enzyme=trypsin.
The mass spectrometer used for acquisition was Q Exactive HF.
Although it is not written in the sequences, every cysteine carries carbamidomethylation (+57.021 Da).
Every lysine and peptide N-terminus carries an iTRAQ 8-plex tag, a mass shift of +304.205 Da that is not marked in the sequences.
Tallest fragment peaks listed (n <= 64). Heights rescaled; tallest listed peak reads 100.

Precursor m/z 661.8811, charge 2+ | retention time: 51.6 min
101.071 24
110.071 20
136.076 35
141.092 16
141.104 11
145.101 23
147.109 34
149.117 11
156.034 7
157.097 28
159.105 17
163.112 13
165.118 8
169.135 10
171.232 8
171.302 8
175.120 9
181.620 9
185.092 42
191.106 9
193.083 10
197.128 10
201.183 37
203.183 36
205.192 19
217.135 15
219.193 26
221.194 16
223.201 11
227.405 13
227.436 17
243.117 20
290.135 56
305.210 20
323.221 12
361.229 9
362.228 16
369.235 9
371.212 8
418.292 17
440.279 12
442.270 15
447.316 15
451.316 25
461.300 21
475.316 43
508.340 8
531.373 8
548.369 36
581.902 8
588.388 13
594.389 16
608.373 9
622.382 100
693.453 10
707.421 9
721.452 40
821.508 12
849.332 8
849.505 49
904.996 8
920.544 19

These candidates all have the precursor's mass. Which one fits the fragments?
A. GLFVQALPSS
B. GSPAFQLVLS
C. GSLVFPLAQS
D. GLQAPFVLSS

Option A: GLFVQALPSS. Count of matched b and y ions: 8 for A, 1 for B, 1 for C and 3 for D.

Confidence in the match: 0.99
Fragment ions: y2 (193.083); y3 (290.135); b1 (362.228); b2 (475.316); b3 (622.382); b4 (721.452); b5 (849.505); b6 (920.544); a2 (447.316); a3 (594.389); a4 (693.453); imm(Q) (101.071); whole tag (305.210)